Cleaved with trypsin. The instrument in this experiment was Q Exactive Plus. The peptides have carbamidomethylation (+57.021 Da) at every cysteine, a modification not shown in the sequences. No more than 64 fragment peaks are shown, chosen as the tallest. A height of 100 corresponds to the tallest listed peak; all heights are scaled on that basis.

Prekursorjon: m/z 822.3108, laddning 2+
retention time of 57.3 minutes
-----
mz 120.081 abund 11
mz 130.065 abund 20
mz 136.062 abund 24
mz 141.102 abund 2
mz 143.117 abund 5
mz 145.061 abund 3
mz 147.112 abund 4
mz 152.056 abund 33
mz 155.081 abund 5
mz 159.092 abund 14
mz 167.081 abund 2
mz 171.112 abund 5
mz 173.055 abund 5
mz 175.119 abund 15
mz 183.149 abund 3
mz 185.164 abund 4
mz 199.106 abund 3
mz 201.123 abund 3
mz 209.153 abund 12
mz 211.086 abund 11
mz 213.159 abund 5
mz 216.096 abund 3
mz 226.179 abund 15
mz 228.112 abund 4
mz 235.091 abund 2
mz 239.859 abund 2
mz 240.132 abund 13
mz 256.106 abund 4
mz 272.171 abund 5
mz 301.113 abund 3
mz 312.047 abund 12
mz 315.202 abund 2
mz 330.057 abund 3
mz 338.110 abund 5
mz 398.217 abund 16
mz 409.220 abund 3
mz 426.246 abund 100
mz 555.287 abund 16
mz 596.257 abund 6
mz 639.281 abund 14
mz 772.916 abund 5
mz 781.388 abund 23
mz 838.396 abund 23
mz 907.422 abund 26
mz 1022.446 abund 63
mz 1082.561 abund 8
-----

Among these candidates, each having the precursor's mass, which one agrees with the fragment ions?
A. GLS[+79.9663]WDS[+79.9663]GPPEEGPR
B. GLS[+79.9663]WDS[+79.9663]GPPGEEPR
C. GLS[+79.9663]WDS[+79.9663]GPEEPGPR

(C)

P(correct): 99%
Fragment matches: a2 at 143.12, internal GP at 155.08, imm. W at 159.09, b2 at 171.11, y1 at 175.12, b3-98 at 240.13, y2 at 272.17, b3 at 338.11, y4-17 at 409.22, y4 at 426.25, y5 at 555.29, y7 at 781.39, y8 at 838.40, y9-98 at 907.42, y10-98 at 1022.45